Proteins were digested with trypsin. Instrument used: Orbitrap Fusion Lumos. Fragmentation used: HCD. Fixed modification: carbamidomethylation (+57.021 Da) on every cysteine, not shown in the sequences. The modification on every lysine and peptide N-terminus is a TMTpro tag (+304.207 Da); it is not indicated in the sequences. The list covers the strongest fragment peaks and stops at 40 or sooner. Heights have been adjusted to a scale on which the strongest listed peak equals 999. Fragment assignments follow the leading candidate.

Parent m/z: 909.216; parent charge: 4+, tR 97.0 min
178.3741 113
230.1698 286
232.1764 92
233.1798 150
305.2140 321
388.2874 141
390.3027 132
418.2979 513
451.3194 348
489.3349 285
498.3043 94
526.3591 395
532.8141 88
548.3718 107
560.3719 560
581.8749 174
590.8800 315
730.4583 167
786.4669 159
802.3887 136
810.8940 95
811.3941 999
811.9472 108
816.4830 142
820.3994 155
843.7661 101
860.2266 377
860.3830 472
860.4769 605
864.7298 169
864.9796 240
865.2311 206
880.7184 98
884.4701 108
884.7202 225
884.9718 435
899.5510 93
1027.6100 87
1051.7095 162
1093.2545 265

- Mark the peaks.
  y1 = 451.3194, y4 = 1051.7095, y4++ = 526.3591, y5++ = 590.8800, b1 = 418.2979, b2 = 489.3349, b3 = 560.3719, b5 = 786.4669, b6 = 899.5510, b7 = 1027.6100, b8++ = 730.4583, b10++ = 816.4830, y5-H2O++ = 581.8749, y9-H3PO4++ = 811.9472, a1 = 390.3027, prec-H3PO4++++ = 884.7202, intact tag = 305.2140, prec-H3PO4++++ M+1 = 884.9718

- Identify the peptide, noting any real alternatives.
  IAAPELQKGDS(ph)DS(ph)EEDEPAKK [high, 99%]

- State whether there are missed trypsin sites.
  2, namely after K8 and K20.

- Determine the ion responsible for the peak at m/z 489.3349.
  m/z 489.3349 represents b2, namely the first 2 residues (IA), charge 1+.

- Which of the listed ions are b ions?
  b1, b2, b3, b5, b6, b7, b8 and b10.